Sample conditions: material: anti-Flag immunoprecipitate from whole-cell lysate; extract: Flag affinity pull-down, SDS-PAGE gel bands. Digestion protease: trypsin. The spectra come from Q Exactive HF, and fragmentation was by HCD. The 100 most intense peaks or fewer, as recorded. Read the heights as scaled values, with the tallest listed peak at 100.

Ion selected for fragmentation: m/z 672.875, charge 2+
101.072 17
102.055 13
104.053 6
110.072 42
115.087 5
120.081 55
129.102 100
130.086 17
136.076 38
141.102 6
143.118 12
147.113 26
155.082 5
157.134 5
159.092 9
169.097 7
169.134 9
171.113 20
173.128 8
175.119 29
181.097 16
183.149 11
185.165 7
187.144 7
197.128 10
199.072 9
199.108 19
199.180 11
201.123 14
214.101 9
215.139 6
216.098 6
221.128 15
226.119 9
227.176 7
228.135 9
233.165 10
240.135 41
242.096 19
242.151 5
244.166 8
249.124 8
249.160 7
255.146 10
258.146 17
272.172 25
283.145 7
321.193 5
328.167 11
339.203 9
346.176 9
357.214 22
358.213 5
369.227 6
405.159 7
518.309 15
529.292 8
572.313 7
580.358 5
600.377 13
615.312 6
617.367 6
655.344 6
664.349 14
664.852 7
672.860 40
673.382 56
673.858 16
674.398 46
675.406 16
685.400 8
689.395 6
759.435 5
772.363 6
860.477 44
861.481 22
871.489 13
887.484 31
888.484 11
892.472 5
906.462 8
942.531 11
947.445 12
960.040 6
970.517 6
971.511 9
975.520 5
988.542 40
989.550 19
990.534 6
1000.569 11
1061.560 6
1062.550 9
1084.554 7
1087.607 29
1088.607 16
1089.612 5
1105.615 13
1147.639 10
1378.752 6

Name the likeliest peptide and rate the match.
EKVQWGVFVPR
Assignment confidence: very strong, 99%

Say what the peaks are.
101.07 [imm. Q], 102.06 [a1], 120.08 [imm. F], 159.09 [imm. W], 175.12 [y1], 240.14 [b2-H2O], 255.15 [y2-NH3], 258.15 [b2], 272.17 [y2], 339.20 [b3-H2O], 357.21 [b3], 518.31 [y4], 860.48 [y7], 861.48 [y7 iso1], 971.51 [y8-NH3], 988.54 [y8], 989.55 [y8 iso1], 1087.61 [y9], 1088.61 [y9 iso1], 1089.61 [y9 iso2]

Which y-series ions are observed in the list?
y1, y2, y4, y7, y8 and y9.

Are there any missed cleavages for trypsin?
Yes, 1: after K2.